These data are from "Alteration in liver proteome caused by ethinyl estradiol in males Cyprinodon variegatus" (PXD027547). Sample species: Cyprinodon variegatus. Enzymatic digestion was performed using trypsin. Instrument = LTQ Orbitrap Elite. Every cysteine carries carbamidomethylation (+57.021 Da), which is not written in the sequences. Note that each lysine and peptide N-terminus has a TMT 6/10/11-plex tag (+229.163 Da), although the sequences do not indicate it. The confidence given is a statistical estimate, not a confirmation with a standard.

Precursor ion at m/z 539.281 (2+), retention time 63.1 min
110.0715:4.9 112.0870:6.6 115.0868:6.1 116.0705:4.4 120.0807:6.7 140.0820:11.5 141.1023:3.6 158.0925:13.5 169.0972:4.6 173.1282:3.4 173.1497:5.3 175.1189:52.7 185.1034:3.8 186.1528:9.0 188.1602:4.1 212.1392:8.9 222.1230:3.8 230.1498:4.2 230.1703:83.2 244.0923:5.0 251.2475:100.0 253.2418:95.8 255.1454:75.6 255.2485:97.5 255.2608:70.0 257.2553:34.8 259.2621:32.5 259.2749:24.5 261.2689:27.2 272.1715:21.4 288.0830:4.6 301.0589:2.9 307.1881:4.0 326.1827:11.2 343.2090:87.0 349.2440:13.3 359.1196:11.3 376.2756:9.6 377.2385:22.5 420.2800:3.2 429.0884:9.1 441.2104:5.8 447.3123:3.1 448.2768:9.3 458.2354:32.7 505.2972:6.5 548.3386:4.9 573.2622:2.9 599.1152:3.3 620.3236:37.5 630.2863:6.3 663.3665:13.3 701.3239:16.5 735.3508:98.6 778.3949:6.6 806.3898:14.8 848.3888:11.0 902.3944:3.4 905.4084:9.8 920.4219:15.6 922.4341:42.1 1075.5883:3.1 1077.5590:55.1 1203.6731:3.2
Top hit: FAGDDAPR
P(correct): 99%
Close rivals: none close
Backbone bonds with an ion: 7 of 7
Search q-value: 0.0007
Neutral mass: 1076.547 Da
Specificity: one end was not made by the enzyme
Residues the ladder does not order: none
Peak labels: 175.1189: y1, 272.1715: y2, 343.2090: y3, 458.2354: y4, 573.2622: y5, 630.2863: y6, 701.3239: y7, 377.2385: b1, 448.2768: b2, 505.2972: b3, 620.3236: b4, 735.3508: b5, 806.3898: b6, 158.0925: y1-NH3, 255.1454: y2-NH3, 326.1827: y3-NH3, 441.2104: y4-NH3, 349.2440: a1, 420.2800: a2, 778.3949: a6, 1077.5590: prec, 244.0923: internal AGD, 288.0830: internal GDD, 359.1196: internal AGDD, 112.0870: imm. R-NH3, 120.0807: imm. F, 230.1703: intact tag